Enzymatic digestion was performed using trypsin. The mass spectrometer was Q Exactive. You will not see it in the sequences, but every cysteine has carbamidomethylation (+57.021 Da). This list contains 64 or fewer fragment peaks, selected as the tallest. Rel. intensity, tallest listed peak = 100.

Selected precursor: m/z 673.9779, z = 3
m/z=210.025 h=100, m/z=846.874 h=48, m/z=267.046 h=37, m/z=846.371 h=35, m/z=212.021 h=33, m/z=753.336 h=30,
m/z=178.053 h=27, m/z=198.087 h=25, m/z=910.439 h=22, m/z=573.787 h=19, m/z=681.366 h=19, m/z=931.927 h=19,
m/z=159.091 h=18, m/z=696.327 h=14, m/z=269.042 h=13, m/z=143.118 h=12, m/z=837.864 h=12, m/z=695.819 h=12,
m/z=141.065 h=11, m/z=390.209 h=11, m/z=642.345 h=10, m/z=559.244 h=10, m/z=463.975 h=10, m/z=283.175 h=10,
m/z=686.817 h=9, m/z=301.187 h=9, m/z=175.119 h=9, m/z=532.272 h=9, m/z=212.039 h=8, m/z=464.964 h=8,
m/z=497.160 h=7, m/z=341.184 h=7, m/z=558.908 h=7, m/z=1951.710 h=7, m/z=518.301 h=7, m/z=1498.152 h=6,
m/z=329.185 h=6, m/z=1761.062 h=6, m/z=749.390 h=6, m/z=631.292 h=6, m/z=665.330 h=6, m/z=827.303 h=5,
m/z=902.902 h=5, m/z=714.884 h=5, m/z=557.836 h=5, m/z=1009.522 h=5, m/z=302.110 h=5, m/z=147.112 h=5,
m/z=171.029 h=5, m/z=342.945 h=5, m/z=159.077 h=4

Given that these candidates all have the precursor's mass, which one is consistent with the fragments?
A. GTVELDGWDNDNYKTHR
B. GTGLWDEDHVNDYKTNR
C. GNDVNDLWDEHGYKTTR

B fits best.

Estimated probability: 99%
Interpreted peaks:
mz,ion
175.119,y1
390.209,y3
518.301,y4
681.366,y5
341.184,y5^2+
910.439,y7
1009.522,y8
573.787,y9^2+
631.292,y10^2+
695.819,y11^2+
753.336,y12^2+
846.371,y13^2+
902.902,y14^2+
159.077,b2
329.185,b4
686.817,y11-H2O^2+
837.864,y13-NH3^2+
141.065,b2-H2O
198.087,b3-H2O
301.187,a4
497.160,int. DEDH
159.091,imm. W
696.327,y11^2+ M+1
846.874,y13^2+ M+1